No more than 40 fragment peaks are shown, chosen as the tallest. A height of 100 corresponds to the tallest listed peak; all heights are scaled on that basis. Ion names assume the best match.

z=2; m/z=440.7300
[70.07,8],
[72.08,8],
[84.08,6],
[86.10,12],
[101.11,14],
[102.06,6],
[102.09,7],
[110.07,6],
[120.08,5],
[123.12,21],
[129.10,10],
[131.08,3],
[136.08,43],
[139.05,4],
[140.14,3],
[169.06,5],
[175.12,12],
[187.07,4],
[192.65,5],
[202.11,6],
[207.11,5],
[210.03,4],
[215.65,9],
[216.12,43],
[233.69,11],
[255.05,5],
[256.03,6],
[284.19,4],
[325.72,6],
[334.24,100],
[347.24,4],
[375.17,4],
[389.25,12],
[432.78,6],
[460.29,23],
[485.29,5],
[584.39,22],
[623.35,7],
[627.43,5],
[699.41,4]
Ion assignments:
imm(L/I)	86.10
a1+	102.06
imm(Y)	136.08
b2-H2O+	169.06
y1+	175.12
b2+	187.07
y3+	389.25
y4+	460.29
y5+	623.35
Putative peptide: EGAYATIR (high, 99%)
Modified residues: none; Mass error: +0.5 ppm; Measured neutral mass: 879.445 Da; Residues the ladder does not order: E1-G2, T6-I7

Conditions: Proteins were proteolysed with trypsin. Peptides were fragmented with HCD and the spectra were recorded on Q Exactive HF-X.